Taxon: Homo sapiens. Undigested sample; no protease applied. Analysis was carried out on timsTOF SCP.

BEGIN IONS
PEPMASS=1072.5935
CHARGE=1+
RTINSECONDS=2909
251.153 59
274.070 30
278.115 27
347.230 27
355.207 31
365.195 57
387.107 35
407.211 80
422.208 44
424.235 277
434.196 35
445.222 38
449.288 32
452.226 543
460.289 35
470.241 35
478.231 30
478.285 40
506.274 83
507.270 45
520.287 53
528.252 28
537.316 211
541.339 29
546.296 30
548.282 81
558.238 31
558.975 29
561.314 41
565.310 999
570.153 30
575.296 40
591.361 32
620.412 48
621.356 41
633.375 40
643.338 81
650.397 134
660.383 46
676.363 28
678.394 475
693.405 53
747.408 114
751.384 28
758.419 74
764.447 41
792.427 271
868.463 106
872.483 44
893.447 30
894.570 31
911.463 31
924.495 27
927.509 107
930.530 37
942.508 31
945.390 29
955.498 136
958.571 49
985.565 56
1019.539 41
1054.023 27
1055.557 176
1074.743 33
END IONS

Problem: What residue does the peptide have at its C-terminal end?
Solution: V (valine).

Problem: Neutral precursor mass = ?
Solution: The value is 1071.586 Da, the product of (m/z − 1.00728) and 1.

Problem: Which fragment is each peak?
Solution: 621.36 -> y5; 758.42 -> y6 +H; 452.23 -> b4; 565.31 -> b5 +L; 678.39 -> b6 +L; 792.43 -> b7 +N; 955.50 -> b8 +Y; 548.28 -> b5-NH3; 660.38 -> b6-H2O; 424.24 -> a4; 537.32 -> a5; 650.40 -> a6; 764.45 -> a7; 927.51 -> a8; 1055.56 -> parent-NH3; 251.15 -> int. HL; 278.12 -> int. NY; 365.20 -> int. LNH; 478.29 -> int. LNHL

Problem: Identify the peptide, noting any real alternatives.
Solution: SLNHLLNYV
Reliability: 0.99
Competing matches: none close

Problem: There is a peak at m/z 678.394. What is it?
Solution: The identity of the m/z 678.394 peak is b6: the first 6 residues (SLNHLL), charge 1+.